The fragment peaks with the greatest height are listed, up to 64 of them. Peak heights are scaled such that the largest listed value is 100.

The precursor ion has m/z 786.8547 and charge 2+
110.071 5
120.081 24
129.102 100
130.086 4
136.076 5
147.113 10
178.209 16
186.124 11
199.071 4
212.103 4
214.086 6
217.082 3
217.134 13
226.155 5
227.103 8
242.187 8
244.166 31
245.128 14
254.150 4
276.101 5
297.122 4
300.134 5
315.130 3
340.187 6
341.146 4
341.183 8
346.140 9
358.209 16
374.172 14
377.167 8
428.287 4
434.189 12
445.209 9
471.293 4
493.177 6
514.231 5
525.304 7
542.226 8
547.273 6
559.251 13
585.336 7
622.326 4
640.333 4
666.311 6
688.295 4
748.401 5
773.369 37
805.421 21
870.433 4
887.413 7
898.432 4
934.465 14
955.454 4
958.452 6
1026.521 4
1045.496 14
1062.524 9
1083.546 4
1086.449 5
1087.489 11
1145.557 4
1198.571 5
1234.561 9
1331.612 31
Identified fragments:
120.081	imm. F
129.102	y1-H2O
130.086	y1-NH3
136.076	imm. Y
147.113	y1
199.071	b2-H2O
217.082	b2
226.155	y2-H2O
244.166	y2
297.122	int. QEG-H2O
315.130	int. QEG
341.183	y3-NH3
346.140	b3-H2O
358.209	y3
471.293	y4
493.177	b4-H2O
585.336	y5
748.401	y6
805.421	y7
934.465	y8
1045.496	y9-NH3
1062.524	y9
1145.557	y10-CH4SO
Interpretation: ESFM[Oxidation]QEGYNINPK [near certain]
Modified residues: oxidation on M4 | Formula: C68H101N17O24S | Calculated monoisotopic mass: 1571.6926 Da | Precursor error: +1.4 ppm | Intensity explained: 48% | Observed mass: 1571.695 Da

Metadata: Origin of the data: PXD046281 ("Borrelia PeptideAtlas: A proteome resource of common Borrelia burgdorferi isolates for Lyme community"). The sample was sourced from Borreliella burgdorferi. Conditions of this sample: run type: fraction series; strain: B31-5A4; extract: total proteome, high pH reversed-phase fractionation; fraction: fraction 10.